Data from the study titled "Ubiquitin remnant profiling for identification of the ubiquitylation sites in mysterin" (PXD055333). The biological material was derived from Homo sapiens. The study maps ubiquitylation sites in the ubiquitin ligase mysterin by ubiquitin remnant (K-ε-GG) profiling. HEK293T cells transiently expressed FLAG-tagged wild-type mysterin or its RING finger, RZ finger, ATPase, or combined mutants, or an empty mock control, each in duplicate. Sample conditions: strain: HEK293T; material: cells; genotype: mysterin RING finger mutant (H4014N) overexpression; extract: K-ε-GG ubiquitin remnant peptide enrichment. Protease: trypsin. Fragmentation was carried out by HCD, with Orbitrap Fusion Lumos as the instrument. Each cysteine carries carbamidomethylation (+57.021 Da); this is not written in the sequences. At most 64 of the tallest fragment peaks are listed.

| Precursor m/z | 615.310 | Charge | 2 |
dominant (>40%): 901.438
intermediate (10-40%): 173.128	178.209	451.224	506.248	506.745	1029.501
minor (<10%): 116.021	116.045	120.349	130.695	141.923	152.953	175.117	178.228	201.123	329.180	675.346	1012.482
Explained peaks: {"y1 +R": 175.117, "y4 +EK[GG]E": 675.346, "y6 +PE": 901.438, "y6^2": 451.224, "y7 +Q": 1029.501, "b2 +SI": 201.123, "b3 +Q": 329.180, "y7-17": 1012.482, "y7-18^2": 506.248, "y7-17^2": 506.745, "a2": 173.128}
Candidates, best first:
* SIQPEEK[GG]ER	99%
Mods: a diglycine remnant of ubiquitin on K7; Monoisotopic mass: 1228.6048 Da; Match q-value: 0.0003; Protein: L-aminoadipate-semialdehyde dehydrogenase-phosphopantetheinyl transferase (AASDHPPT, Q9NRN7); Order not shown by the fragments: S1-I2, P4-E5, E6-E8